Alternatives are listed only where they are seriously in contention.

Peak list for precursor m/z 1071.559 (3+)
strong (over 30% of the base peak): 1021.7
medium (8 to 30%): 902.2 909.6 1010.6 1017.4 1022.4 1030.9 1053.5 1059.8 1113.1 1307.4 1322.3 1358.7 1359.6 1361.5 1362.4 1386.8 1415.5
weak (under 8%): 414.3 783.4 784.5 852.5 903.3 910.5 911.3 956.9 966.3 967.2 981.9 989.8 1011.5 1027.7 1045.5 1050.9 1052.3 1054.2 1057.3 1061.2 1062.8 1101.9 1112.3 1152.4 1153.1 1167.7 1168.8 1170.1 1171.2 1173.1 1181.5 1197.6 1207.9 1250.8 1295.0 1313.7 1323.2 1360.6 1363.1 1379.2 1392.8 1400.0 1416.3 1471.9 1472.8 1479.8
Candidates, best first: {"GVNIGGAGSYIYEKPLAEGPQ(+0.98)VTGPIEVPAAR selected as M+1": "40%"}
Marked peaks:
ion	m/z
y4	414.3
y8	852.5
y9	909.6
y19++	966.3
y10	1010.6
y10 M+1	1011.5
y20-H2O++	1021.7
y20++	1030.9
y21++	1112.3
y22++	1168.8
y25++	1322.3
y14	1392.8
b28++	1400.0

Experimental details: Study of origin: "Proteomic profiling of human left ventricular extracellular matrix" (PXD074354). The sample was obtained from Homo sapiens. Recorded for this sample: material: decellularized left ventricular extracellular matrix (pooled). Digested with trypsin. The mass spectrometer used was LTQ Orbitrap, with CID as the fragmentation method. Fragment m/z values are accurate only to about 0.5.